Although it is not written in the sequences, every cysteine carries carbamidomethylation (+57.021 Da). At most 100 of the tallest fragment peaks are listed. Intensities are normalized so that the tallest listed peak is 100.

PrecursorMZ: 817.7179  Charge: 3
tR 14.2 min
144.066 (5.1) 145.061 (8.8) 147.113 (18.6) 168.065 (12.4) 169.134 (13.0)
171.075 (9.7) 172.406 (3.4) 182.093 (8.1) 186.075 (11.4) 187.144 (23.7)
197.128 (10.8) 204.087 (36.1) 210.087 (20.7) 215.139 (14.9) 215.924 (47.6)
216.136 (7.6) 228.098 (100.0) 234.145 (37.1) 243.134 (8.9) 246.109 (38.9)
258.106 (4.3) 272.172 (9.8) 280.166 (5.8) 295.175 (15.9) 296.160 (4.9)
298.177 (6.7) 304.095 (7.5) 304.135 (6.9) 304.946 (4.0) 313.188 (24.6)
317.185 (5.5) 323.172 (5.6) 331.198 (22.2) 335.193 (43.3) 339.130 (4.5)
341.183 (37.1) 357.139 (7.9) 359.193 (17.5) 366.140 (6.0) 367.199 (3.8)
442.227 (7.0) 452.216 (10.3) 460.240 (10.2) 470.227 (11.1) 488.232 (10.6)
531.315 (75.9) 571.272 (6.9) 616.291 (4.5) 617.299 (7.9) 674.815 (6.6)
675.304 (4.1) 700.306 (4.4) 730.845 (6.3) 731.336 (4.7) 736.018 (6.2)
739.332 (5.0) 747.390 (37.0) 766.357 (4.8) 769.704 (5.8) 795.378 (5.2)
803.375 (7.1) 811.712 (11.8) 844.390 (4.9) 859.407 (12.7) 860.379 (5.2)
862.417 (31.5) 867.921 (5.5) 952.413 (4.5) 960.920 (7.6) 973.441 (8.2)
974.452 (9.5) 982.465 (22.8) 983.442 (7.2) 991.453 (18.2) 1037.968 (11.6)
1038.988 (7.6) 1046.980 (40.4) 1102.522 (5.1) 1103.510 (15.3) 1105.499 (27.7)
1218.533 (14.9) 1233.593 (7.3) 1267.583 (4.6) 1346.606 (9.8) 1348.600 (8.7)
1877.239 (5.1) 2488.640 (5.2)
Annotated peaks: 147.113 y1 +K; 234.145 y2 +S; 335.193 y3 +T; 531.315 y5 +PV; 747.390 y7 +SE; 862.417 y8 +D; 991.453 y9 +E; 1105.499 y10 +N; 1233.593 y11 +K; 617.299 y11 2+; 674.815 y12 2+ +D; 739.332 y13 2+ +E; 803.375 y14 2+ +K; 982.465 y17 2+ +TEQ; 1046.980 y18 2+ +E; 736.018 y19 3+ +I; 769.704 y20 3+ +T; 145.061 b2 +GS; 246.109 b3 +T; 359.193 b4 +I; 488.232 b5 +E; 1103.510 b10; 1218.533 b11 +D; 730.845 b13 2+ +KN; 795.378 b14 2+ +E; 960.920 b17 2+ +DSE; 216.136 y2-H2O; 317.185 y3-H2O; 973.441 y9-H2O; 1037.968 y18-H2O 2+; 228.098 b3-H2O; 341.183 b4-H2O; 470.227 b5-H2O; 571.272 b6-H2O; 700.306 b7-H2O; 952.413 b17-NH3 2+; 331.198 a4; 460.240 a5; 811.712 precursor-H2O 3+; 169.134 PV-CO internal; 187.144 TI-CO internal; 197.128 PV internal; 215.139 TI internal; 243.134 IE internal; 280.166 PVT-H2O internal; 298.177 PVT internal; 974.452 y9-H2O iso1
Call: GSTIETEQKEDKNEDSEPVTSK
Est. probability: 99%
PTMs: none; Molecular formula: C99H163N27O45; Precursor mass error: +0.9 ppm; Share of listed intensity explained: 69%; Cleavages seen: 16 of 21; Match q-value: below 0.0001; Protein: Protein enabled homolog (ENAH, F1N214); Organism: Bos taurus; Order taken from the database: G1-S2, T6-Q8, S16-E17, P18-V19

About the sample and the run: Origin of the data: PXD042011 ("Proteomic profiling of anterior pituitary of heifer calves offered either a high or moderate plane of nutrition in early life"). Sample source (organism): Bos taurus. Recorded for this sample: material: anterior pituitary; time: 21 weeks of age. Peptides were generated by digestion with trypsin. Instrument used: Q Exactive HF. Fragmentation used: HCD.